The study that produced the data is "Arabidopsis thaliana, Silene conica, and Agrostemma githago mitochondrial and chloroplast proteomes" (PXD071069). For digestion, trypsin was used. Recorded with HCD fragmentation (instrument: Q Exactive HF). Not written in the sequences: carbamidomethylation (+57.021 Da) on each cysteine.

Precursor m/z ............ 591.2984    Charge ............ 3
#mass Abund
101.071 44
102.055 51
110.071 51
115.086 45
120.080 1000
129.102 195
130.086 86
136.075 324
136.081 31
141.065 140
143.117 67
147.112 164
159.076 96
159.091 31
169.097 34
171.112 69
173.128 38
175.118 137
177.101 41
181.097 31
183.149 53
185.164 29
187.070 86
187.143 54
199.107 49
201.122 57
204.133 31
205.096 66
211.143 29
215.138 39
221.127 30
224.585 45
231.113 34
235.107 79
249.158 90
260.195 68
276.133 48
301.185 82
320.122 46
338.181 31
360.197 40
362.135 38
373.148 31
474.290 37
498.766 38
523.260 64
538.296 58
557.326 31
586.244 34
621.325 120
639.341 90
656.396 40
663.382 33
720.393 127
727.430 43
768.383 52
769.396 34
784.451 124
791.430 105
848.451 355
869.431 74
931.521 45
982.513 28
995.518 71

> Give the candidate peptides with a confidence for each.
#1 LYGEEPTLTETSLYR - almost certain

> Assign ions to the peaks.
175.118 y1; 338.181 y2; 538.296 y4; 639.341 y5; 768.383 y6; 869.431 y7; 982.513 y8; 621.325 y5-H2O; 249.158 a2; 102.055 E immonium; 136.075 Y immonium

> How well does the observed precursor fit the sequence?
Calculated m/z 591.2965 implies an error of +3.3 ppm.